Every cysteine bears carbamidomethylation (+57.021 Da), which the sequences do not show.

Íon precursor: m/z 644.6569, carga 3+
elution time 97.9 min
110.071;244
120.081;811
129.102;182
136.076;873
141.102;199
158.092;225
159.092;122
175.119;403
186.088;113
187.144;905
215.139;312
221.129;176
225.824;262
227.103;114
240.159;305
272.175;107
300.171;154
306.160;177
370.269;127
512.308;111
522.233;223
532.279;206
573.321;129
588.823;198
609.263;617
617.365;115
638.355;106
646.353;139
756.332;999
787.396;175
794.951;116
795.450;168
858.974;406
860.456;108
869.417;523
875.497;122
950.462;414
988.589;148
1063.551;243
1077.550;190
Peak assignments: no ion series assigned
Candidate: not identified
Observed mass: 1930.949 Da

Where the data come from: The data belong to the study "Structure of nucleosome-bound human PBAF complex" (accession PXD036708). Sample species: Homo sapiens. The sample: strain: Expi293F; material: purified recombinant PBAF complex bound to acetylated nucleosome; treatment: DSS cross-linking with ADP-BeF3. Protease used: trypsin. Precursors were fragmented using HCD; instrument: Q Exactive.